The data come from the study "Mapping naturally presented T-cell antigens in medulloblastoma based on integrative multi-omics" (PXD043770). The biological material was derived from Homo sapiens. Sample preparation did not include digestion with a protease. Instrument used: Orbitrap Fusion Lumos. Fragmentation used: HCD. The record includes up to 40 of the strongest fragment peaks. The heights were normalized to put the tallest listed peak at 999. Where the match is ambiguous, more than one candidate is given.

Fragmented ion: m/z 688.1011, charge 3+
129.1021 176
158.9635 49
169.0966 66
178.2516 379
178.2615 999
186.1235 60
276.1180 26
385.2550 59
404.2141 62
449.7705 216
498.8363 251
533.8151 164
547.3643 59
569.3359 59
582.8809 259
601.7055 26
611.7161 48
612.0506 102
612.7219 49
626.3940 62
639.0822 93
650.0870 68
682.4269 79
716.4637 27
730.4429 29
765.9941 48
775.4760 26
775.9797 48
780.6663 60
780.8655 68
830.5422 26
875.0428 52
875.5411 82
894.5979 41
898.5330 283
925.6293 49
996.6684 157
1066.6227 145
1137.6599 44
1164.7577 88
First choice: GKKAKGKKVAPAPAVVKKQE 99%
Modifications: none
Protein's organism: Homo sapiens
Order taken from the database: G1-K2, G6-V9, P13-A14, Q19-E20
What each peak is: {"b2-NH3": 169.0966, "b2": 186.1235, "y2": 276.1180, "b4": 385.2550, "y3": 404.2141, "y8²⁺": 449.7705, "b10²⁺": 498.8363, "y10²⁺": 533.8151, "b11²⁺": 547.3643, "y11²⁺": 569.3359, "b12²⁺": 582.8809, "y18³⁺": 626.3940, "precursor-NH3³⁺": 682.4269, "b15²⁺": 716.4637, "y6": 730.4429, "b16²⁺": 765.9941, "y15²⁺": 775.4760, "y17²⁺": 875.0428, "y17²⁺ iso1": 875.5411, "y8": 898.5330, "b9": 925.6293, "b10": 996.6684, "y10": 1066.6227, "y11": 1137.6599, "b12": 1164.7577}